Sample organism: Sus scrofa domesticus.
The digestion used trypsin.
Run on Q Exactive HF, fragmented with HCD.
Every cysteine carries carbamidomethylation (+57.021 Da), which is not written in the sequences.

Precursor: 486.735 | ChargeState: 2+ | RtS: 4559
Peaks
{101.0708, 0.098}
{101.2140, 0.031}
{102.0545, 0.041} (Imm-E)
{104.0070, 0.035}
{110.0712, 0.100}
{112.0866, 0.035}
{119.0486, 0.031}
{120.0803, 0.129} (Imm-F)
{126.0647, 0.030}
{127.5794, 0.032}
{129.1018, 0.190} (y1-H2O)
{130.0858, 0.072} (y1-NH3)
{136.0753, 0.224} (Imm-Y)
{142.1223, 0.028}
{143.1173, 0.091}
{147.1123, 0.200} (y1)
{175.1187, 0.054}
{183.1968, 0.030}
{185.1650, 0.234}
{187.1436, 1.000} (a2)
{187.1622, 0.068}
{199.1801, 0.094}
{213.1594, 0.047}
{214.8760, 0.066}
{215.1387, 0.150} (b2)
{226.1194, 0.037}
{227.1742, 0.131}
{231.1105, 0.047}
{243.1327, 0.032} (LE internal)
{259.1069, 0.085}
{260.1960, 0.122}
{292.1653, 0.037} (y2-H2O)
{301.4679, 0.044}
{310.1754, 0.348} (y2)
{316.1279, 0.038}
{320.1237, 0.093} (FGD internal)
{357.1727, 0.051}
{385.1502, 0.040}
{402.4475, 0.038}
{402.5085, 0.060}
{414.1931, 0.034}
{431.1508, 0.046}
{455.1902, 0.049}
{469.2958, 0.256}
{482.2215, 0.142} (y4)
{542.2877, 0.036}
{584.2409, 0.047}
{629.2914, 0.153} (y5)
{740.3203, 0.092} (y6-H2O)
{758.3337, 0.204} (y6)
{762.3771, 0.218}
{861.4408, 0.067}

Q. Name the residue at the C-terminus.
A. Lysine, written K.

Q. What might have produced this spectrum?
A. TLEFGDYK (confident, 99%)

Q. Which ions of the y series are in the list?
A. y1, y2, y4, y5 and y6.

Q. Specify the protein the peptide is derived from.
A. Cadherin-1 (CDH1, A0A8D0IE33), residues 699 to 706 (shared; other genes: 14).

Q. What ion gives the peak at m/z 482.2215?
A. The signal at m/z 482.2215 corresponds to y4, namely the last 4 residues (GDYK), charge 1+.

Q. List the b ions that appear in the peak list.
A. b2.